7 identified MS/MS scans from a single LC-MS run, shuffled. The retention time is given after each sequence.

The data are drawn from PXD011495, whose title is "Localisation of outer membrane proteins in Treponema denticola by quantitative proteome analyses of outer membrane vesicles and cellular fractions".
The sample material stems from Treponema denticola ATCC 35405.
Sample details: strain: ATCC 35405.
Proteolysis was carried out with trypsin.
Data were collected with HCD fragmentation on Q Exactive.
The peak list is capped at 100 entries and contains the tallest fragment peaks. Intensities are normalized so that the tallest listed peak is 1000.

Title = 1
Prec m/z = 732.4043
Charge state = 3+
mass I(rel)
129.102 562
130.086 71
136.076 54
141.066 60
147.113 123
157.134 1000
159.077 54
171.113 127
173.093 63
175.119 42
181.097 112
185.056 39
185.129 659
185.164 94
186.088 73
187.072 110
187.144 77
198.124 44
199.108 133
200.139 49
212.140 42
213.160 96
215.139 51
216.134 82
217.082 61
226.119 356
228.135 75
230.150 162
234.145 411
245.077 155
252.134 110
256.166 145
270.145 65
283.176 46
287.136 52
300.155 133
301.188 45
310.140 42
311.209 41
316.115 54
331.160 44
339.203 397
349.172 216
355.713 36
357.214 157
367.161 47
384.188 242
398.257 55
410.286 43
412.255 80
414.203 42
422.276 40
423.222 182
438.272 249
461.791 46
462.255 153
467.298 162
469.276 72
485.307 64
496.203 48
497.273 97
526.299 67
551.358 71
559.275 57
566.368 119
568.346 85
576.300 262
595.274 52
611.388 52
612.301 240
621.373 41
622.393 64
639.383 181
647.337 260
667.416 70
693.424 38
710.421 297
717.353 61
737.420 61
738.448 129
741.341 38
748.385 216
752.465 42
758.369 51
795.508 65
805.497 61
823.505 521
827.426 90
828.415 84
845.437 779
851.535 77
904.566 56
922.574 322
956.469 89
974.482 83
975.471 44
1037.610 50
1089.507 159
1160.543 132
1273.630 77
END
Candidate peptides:
1. ALATKPQIVLADEPTANLDSK (0.99)
Fragment annotation: 157.134 (a(2)); 845.437 (y(8)); 185.129 (b(2)); 129.102 (y(1)-H2O); 823.505 (b(8)); 234.145 (y(2)); 339.203 (b(4)-H2O); 226.119 (int PQ); 922.574 (b(9)); 710.421 (b(7)); 576.300 (y(5)); 647.337 (y(6)); 438.272 (int PQIV); 384.188 (int PTAN); 612.301 (int PTANLD); 748.385 (y(7)); 349.172 (y(3)); 423.222 (y(8)++); 230.150 (int TK); 467.298 (b(5)-H2O); 1089.507 (y(10)); 357.214 (b(4)); 245.077 (int DE); 462.255 (y(4)); 256.166 (b(3)); 300.155 (int LAD); 199.108 (int PT); 1160.543 (y(11)); 171.113 (int PT-CO); 147.113 (y(1)); 181.097 (int PT-H2O); 187.072 (int AD); 252.134 (int PTA-H2O); 497.273 (int PTANL); 213.160 (int IV); 185.164 (int IV-CO); 827.426 (y(8)-H2O); 956.469 (y(9)-H2O); 828.415 (y(8)-NH3); 974.482 (y(9)); 216.134 (y(2)-H2O); 412.255 (b(8)++); 1273.630 (y(12)); 228.135 (int NL); 186.088 (int AN); 130.086 (y(1)-NH3); 551.358 (int PQIVL); 795.508 (a(8)); 270.145 (int PTA); 622.393 (int PQIVLA); 485.307 (b(5)); 173.093 (int AT); 217.082 (int DE-CO); 805.497 (b(8)-H2O); 559.275 (y(5)-NH3); 904.566 (b(9)-H2O); 316.115 (int ADE); 159.077 (int AD-CO); 287.136 (int TAN); 200.139 (int NL-CO); 283.176 (int ATK-H2O); 461.791 (b(9)++); 301.188 (int ATK); 331.160 (y(3)-H2O); 198.124 (int PQ-CO); 212.140 (int TK-H2O); 355.713 (b(7)++)
Elution time: 61.1 minutes

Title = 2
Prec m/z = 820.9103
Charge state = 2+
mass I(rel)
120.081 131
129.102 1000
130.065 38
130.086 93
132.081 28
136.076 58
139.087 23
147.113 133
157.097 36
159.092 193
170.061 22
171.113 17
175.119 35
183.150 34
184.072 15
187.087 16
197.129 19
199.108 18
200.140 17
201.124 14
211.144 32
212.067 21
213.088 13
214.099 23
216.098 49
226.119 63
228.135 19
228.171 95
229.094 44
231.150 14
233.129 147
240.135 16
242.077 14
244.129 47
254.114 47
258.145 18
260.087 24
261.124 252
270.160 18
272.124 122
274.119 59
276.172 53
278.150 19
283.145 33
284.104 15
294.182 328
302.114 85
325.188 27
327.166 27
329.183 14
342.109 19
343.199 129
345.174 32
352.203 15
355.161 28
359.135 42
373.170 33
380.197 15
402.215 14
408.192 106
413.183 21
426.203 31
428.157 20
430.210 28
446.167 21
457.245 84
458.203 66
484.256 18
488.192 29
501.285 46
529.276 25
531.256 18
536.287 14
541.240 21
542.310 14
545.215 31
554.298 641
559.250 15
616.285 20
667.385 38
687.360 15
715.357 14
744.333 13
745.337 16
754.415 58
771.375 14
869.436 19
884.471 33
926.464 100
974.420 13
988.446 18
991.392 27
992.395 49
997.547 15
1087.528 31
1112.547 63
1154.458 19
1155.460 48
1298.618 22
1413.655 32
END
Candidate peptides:
1. VKDWWGDSLPYFK (0.99)
Fragment annotation: 129.102 (y(1)-H2O); 554.298 (y(4)); 294.182 (y(2)); 261.124 (int PY); 159.092 (immonium W); 233.129 (int PY-CO); 147.113 (y(1)); 120.081 (immonium F); 343.199 (b(3)); 408.192 (int PYF); 926.464 (y(8)); 228.171 (b(2)); 130.086 (y(1)-NH3); 302.114 (int DW); 457.245 (y(3)); 1112.547 (y(9)); 274.119 (int DW-CO); 754.415 (y(6)); 136.076 (immonium Y); 276.172 (y(2)-H2O); 244.129 (int KD); 501.285 (a(4)); 359.135 (int WGD); 667.385 (y(5)); 373.170 (int GDSL); 211.144 (b(2)-NH3); 1413.655 (y(11)); 545.215 (int DWWG); 1087.528 (b(9)); 488.192 (int DWW); 430.210 (int KDW); 325.188 (b(3)-H2O); 529.276 (b(4)); 260.087 (int GDS); 1298.618 (y(10)); 446.167 (int WGDS); 616.285 (int KDWW); 869.436 (y(7)); 687.360 (a(5)); 715.357 (b(5)); 536.287 (y(4)-H2O); 242.077 (int GDS-H2O); 771.375 (y(12)++); 201.124 (int SL)
Elution time: 76.2 minutes

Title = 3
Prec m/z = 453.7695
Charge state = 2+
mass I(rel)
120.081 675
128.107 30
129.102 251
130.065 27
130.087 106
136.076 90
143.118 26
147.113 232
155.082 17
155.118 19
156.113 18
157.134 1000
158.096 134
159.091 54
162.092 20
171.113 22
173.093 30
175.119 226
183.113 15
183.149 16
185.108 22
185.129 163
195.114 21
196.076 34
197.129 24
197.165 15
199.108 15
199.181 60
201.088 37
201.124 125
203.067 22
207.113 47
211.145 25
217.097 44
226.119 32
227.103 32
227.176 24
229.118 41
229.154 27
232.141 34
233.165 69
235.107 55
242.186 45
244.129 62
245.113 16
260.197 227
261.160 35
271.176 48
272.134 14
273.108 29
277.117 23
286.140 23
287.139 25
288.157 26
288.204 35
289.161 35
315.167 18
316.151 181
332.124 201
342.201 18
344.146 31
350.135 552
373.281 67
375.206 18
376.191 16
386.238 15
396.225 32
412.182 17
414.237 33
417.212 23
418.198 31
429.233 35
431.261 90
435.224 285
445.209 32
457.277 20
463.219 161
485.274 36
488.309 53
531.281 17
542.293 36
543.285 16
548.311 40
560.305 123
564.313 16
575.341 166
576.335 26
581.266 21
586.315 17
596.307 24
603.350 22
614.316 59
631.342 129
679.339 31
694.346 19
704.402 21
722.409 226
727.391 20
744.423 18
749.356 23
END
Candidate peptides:
1. ALFSDIIK (0.99)
Fragment annotation: 157.134 (a(2)); 120.081 (immonium F); 350.135 (int FSD); 129.102 (y(1)-H2O); 147.113 (y(1)); 260.197 (y(2)); 722.409 (y(6)); 332.124 (int FSD-H2O); 316.151 (int SDI); 575.341 (y(5)); 185.129 (b(2)); 463.219 (int LFSD); 130.087 (y(1)-NH3); 373.281 (y(3)); 488.309 (y(4)); 242.186 (y(2)-H2O); 429.233 (int SDII); 704.402 (y(6)-H2O); 342.201 (int DII)
Elution time: 72.0 minutes

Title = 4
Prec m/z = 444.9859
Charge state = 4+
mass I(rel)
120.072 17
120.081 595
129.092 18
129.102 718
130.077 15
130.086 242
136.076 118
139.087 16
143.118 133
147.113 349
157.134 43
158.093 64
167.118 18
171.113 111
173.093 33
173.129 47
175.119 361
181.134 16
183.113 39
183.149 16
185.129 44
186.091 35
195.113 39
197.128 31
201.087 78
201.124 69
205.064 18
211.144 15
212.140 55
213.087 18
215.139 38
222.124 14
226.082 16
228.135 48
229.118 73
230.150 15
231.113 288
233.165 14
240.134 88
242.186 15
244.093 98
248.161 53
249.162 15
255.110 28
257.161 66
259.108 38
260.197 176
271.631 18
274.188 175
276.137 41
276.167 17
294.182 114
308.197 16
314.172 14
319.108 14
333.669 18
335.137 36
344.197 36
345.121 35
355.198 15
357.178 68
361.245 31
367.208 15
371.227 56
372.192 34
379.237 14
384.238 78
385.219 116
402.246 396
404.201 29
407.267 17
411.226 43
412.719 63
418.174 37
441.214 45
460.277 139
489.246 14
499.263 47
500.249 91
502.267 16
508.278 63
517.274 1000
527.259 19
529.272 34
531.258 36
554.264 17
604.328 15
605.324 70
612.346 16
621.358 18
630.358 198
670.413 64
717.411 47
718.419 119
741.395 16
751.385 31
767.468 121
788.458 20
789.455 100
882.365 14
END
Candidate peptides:
1. M[Oxidation]KQSDFEKPPIAEIK (0.99)
Fragment annotation: 129.102 (y(1)-H2O); 120.081 (immonium F); 147.113 (y(1)); 130.086 (y(1)-NH3); 260.197 (y(2)); 460.277 (y(4)); 767.468 (y(7)); 384.238 (y(7)++); 670.413 (y(6)); 508.278 (int PPIAE); 371.227 (y(3)-H2O); 212.140 (b(2)-CH4SO); 411.226 (int PIAE); 276.137 (b(2)); 259.108 (b(2)-NH3); 404.201 (b(3)); 621.358 (int PPIAEI); 554.264 (b(9)++); 308.197 (int PPI); 502.267 (int FEKP); 355.198 (int EKP); 242.186 (y(2)-H2O); 314.172 (int IAE); 882.365 (b(7)); 379.237 (int PPIA)
Elution time: 44.7 minutes

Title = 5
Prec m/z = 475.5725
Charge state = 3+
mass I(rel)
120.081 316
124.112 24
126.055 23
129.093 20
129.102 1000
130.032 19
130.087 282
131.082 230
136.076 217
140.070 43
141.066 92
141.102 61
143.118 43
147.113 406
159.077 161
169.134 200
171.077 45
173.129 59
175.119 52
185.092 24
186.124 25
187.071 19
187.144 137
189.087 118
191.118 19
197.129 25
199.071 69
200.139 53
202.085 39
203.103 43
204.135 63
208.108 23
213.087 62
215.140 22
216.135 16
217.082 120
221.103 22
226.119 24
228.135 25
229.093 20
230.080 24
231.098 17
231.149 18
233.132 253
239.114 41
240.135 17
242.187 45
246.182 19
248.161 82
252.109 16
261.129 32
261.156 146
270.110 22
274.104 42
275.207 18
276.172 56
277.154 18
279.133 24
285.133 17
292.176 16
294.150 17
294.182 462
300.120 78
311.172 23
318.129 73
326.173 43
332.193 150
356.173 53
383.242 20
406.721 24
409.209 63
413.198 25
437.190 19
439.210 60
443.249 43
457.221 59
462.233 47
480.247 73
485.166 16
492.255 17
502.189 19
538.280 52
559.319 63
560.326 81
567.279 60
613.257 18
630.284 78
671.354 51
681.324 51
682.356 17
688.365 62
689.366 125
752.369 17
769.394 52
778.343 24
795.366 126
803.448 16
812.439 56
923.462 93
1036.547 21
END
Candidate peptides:
1. ASETLKNNSADFK (0.99)
Fragment annotation: 129.102 (y(1)-H2O); 294.182 (y(2)); 147.113 (y(1)); 120.081 (immonium F); 130.087 (y(1)-NH3); 131.082 (a(2)); 159.077 (b(2)); 795.366 (y(7)); 923.462 (y(8)); 141.066 (b(2)-H2O); 300.120 (int SET-H2O); 480.247 (y(4)); 318.129 (int SET); 409.209 (y(3)); 567.279 (y(5)); 276.172 (y(2)-H2O); 681.324 (y(6)); 462.233 (y(8)++); 274.104 (int SAD); 778.343 (y(7)-NH3); 270.110 (b(3)-H2O); 1036.547 (y(9)); 277.154 (y(2)-NH3)
Elution time: 27.7 minutes

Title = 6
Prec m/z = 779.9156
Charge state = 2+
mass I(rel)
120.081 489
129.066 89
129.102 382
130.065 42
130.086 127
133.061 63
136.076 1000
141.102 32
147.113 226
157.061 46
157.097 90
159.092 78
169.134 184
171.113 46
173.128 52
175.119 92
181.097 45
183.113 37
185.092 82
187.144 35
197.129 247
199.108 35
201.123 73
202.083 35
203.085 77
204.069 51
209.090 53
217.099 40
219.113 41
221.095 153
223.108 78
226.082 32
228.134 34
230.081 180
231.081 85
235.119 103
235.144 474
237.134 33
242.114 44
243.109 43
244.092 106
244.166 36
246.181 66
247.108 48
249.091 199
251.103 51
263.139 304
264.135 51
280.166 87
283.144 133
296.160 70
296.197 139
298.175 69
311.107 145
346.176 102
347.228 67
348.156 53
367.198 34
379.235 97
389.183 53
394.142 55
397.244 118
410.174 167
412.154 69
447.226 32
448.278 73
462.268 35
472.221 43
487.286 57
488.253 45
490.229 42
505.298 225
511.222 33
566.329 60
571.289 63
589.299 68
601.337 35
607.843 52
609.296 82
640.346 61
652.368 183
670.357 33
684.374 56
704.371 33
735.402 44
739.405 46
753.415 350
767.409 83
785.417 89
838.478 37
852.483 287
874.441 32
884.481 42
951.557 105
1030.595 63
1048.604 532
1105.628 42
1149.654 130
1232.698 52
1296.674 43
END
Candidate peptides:
1. VYM[Oxidation]TPVVTFGTTVK (0.99)
Fragment annotation: 136.076 (immonium Y); 1048.604 (y(10)); 120.081 (immonium F); 235.144 (a(2)); 129.102 (y(1)-H2O); 753.415 (y(7)); 263.139 (b(2)); 852.483 (y(8)); 197.129 (int PV); 147.113 (y(1)); 505.298 (y(5)); 249.091 (int M[Oxidation]T); 169.134 (int PV-CO); 652.368 (y(6)); 410.174 (b(3)); 221.095 (int M[Oxidation]T-CO); 311.107 (int YM[Oxidation]); 296.197 (int PVV); 1149.654 (y(11)); 130.086 (y(1)-NH3); 397.244 (int TPVV); 951.557 (y(9)); 346.176 (b(3)-CH4SO); 280.166 (int TPV-H2O); 231.081 (int M[Oxidation]T-H2O); 448.278 (y(4)); 201.123 (int VT); 298.175 (int TPV); 412.154 (int YM[Oxidation]T); 347.228 (y(3)); 246.181 (y(2)); 1030.595 (y(10)-H2O); 566.329 (y(11)-H2O++); 487.286 (y(5)-H2O); 394.142 (int YM[Oxidation]T-H2O); 173.128 (int VT-CO); 171.113 (int TP-CO); 181.097 (int TP-H2O); 735.402 (y(7)-H2O); 183.113 (int VT-H2O); 601.337 (int PVVTFG); 199.108 (int TP); 511.222 (b(4)); 447.226 (b(4)-CH4SO)
Elution time: 65.7 minutes

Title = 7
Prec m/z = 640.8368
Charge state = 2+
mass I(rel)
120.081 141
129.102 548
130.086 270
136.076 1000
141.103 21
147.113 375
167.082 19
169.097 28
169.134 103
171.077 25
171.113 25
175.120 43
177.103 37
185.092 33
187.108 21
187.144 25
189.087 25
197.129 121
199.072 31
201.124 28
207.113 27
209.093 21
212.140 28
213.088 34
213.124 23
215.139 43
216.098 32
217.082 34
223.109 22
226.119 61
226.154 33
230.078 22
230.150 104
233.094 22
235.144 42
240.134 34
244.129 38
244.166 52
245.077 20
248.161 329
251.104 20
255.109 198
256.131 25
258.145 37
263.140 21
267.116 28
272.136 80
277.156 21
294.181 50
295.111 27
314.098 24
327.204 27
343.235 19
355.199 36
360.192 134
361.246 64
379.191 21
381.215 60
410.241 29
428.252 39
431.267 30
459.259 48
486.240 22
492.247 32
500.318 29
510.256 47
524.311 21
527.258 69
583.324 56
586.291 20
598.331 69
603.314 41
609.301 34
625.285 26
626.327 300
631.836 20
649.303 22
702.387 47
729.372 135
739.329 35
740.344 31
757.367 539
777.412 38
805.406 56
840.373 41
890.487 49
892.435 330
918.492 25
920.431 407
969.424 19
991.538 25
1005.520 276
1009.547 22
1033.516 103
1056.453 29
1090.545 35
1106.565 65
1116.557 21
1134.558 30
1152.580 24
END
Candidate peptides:
1. DRPSAVMYLTK (0.99)
Fragment annotation: 136.076 (immonium Y); 129.102 (y(1)-H2O); 757.367 (b(7)); 920.431 (b(8)); 147.113 (y(1)); 892.435 (a(8)); 248.161 (y(2)); 626.327 (b(6)); 1005.520 (a(9)); 130.086 (y(1)-NH3); 255.109 (b(2)-NH3); 729.372 (a(7)); 197.129 (int LT-H2O); 230.150 (y(2)-H2O); 1033.516 (b(9)); 272.136 (b(2)); 598.331 (a(6)); 527.258 (b(5)); 1106.565 (a(10)); 361.246 (y(3)); 583.324 (y(10)++); 215.139 (int LT); 258.145 (int SAV); 355.199 (int PSAV); 240.134 (int SAV-H2O); 609.301 (b(6)-NH3); 185.092 (int PS); 740.344 (b(7)-NH3); 1134.558 (b(10)); 267.116 (int MY-CO); 295.111 (int MY); 991.538 (y(9)-H2O); 187.144 (int LT-CO); 171.113 (int AV); 256.131 (int PSA); 486.240 (int PSAVM); 649.303 (int PSAVMY); 1009.547 (y(9)); 524.311 (y(4)); 277.156 (int YL); 379.191 (b(7)++); 1116.557 (b(10)-H2O); 631.836 (prec-H2O++); 167.082 (int PS-H2O); 343.235 (y(3)-H2O)
Likely interfering peptide: DKPVYVYSETNDESFK (3+, m/z 640.97): 244.129 (b(2)); 294.181 (y(2)); 381.215 (y(3)); 510.256 (y(4)); 603.314 (b(5)); 625.285 (y(5)); 702.387 (b(6)); 739.329 (y(6)); 840.373 (y(7)); 969.424 (y(8)); 1056.453 (y(9))
Elution time: 49.1 minutes